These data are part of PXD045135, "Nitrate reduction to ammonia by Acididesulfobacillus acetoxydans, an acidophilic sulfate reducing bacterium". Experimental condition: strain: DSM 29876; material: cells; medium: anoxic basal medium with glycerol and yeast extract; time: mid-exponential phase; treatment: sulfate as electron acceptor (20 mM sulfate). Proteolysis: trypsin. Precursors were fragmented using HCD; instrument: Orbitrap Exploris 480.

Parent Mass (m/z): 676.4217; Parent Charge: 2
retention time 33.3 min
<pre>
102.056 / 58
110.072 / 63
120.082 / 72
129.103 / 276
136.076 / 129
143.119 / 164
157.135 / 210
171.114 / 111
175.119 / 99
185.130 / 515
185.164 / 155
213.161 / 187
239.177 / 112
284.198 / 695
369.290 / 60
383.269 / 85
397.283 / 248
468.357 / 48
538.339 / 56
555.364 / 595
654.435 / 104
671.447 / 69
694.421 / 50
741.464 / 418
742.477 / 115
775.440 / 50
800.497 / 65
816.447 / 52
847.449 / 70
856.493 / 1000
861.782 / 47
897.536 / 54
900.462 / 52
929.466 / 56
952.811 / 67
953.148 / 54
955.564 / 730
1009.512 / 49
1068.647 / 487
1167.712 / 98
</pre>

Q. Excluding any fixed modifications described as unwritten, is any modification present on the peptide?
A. No, there is none to report.

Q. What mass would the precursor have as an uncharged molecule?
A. 1350.829 Da, calculated as (m/z − 1.00728) × 2.

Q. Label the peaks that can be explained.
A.
y1 +R: 175.119
y5: 555.364
y6 +V: 654.435
y7 +S: 741.464
y8 +D: 856.493
y9 +V: 955.564
y10 +L: 1068.647
y11 +V: 1167.712
b2 +AL: 185.130
b3 +V: 284.198
b4 +L: 397.283
y5-17: 538.339
a2: 157.135
a4: 369.290
internal-VA-28: 143.119
internal-VA: 171.114
internal-LV-28: 185.164
internal-LV: 213.161

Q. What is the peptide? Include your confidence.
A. ALVLVDSVPVALR (prob. 0.99)

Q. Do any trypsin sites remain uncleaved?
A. No.

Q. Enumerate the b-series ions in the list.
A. b2, b3 and b4.

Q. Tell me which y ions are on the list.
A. y1, y5, y6, y7, y8, y9, y10 and y11.

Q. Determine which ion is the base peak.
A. The peak at m/z 856.493 is assigned to y8, which represents the last 8 residues (DSVPVALR), charge 1+.